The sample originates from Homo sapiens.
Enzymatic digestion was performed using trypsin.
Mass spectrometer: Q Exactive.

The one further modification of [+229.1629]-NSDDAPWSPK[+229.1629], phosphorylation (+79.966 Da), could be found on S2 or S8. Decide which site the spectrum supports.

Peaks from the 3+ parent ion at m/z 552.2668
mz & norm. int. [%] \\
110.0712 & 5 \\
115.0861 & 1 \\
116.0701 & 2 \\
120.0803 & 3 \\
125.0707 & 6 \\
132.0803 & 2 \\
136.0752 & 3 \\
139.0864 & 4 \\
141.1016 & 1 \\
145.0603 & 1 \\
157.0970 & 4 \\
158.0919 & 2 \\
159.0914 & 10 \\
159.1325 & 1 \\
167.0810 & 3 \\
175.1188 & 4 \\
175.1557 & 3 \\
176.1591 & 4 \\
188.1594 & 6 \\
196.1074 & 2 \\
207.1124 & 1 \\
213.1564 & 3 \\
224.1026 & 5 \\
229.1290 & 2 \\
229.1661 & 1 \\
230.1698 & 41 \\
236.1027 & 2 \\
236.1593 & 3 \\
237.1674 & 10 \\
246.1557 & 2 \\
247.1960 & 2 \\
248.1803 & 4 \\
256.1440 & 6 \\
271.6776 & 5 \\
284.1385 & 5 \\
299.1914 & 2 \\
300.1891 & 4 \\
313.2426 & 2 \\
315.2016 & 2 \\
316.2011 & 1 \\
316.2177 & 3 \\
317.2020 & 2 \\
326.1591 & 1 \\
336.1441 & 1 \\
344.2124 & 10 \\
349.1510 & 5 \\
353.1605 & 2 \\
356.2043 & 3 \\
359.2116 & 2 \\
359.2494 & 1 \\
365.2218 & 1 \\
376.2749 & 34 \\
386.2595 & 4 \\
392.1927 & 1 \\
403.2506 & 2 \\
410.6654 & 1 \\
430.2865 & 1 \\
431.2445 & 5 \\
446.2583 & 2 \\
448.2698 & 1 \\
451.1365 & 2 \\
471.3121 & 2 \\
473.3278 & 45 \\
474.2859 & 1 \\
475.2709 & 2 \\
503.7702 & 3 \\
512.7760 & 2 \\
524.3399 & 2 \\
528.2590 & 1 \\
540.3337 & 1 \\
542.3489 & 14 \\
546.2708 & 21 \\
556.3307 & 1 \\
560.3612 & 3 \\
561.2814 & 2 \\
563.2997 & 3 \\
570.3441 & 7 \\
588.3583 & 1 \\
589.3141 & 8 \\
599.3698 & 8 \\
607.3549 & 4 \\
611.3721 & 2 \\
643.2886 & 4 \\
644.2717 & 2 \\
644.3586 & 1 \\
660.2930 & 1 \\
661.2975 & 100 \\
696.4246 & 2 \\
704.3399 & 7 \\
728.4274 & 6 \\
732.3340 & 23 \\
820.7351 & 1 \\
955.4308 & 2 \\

The modification is on S8: [+229.1629]-NSDDAPWS[+79.9663]PK[+229.1629]. b(2) at 431.2445, b(4) at 661.2975 and b(5) at 732.3340: consistent with S8, not with S2.

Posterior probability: 99%
Annotated peaks:
661.2975,b(4)
473.3278,y(2)
230.1698,tag ion
376.2749,y(1)
732.3340,b(5)
546.2708,b(3)
542.3489,y(3)-H3PO4
237.1674,y(2)++
159.0914,imm(W)
344.2124,b(1)
704.3399,a(5)
728.4274,y(4)-H3PO4
256.1440,int. PW-CO
284.1385,int. PW
431.2445,b(2)
271.6776,y(3)-H3PO4++
643.2886,b(4)-H2O
316.2177,a(1)
403.2506,a(2)
644.2717,b(4)-NH3
451.1365,int. PWS[+79.9663]
528.2590,b(3)-H2O
359.2494,y(1)-NH3